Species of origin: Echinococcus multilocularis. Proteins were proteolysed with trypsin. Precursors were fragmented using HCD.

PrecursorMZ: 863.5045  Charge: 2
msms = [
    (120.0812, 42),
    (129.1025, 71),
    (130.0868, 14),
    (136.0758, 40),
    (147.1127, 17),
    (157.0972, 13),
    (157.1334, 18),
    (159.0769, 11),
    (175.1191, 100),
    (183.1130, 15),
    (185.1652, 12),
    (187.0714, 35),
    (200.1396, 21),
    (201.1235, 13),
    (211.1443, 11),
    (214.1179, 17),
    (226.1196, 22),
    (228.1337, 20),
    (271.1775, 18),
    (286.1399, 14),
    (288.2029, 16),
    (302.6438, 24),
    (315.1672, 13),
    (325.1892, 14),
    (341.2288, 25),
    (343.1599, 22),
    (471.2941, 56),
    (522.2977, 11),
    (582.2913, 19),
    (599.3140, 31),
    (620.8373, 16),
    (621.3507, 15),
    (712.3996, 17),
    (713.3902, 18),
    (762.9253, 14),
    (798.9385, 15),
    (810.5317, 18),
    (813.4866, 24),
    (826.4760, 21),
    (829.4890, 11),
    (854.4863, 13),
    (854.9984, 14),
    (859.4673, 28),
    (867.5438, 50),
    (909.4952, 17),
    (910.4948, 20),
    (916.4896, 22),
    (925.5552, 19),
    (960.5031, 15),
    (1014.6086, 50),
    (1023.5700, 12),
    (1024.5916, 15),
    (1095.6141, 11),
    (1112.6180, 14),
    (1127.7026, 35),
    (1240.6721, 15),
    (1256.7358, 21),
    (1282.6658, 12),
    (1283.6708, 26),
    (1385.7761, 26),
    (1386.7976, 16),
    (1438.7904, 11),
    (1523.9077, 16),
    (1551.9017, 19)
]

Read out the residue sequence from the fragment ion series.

The uncharged mass of the precursor at m/z 863.5045 (2+) is 1724.994 Da.

y ladder (C-terminus first), start = water + proton (19.018):
y1 175.1191: +156.1013 = R
y2 288.2029: +113.0838 = L/I
y 810.5317: +522.3288 = an unread stretch
y 867.5438: +57.0121 = G
y 1014.6086: +147.0648 = F
y 1127.7026: +113.0940 = L/I
y 1256.7358: +129.0332 = E
y 1385.7761: +129.0403 = E
Subtract the last y ion from the whole peptide (MH+): 340.23 = an unread stretch

b series from the N-terminal end, starting value H+ (1.007):
b 341.2288: +340.2215 = an unread stretch
b 599.3140: +258.0852 = a gap consistent with E + E
b 712.3996: +113.0856 = L/I
b 859.4673: +147.0677 = F
b 916.4896: +57.0223 = G
b 1112.6180: +196.1284 = possibly P + V (order not shown)
b 1240.6721: +128.0541 = Q
b 1438.7904: +198.1183 = possibly P + T, or V + V (order not shown)
Last b ion to whole peptide (MH+, less water): 269.20 = possibly L/I + R (order not shown)

Sequence with mass gaps: <gap 340.2215>EELFG<gap 196.1284>Q<gap 198.1183>LR. I and L are not distinguished.

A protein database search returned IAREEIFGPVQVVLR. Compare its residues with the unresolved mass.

IAR weighs 340.222, for the gap of 340.2215.
PV weighs 196.121, for the gap of 196.1284.
VV weighs 198.137, for the gap of 198.1183.
The whole peptide comes to 1724.994 Da, against 1724.994 measured.

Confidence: confident, 99%
What each peak is:
m/z 175.1191: y1+
m/z 288.2029: y2+
m/z 810.5317: y7+
m/z 867.5438: y8+
m/z 1014.6086: y9+
m/z 1127.7026: y10+
m/z 1256.7358: y11+
m/z 1385.7761: y12+
m/z 341.2288: b3+
m/z 599.3140: b5+
m/z 712.3996: b6+
m/z 859.4673: b7+
m/z 916.4896: b8+
m/z 1112.6180: b10+
m/z 1240.6721: b11+
m/z 620.8373: b11++
m/z 1438.7904: b13+
m/z 1551.9017: b14+
m/z 271.1775: y2-NH3+
m/z 762.9253: y13-NH3++
m/z 582.2913: b5-NH3+
m/z 157.1334: a2+
m/z 854.9984: precursor-NH3++
m/z 200.1396: VQ-CO internal
m/z 228.1337: VQ internal
m/z 325.1892: PVQ internal
m/z 120.0812: F immonium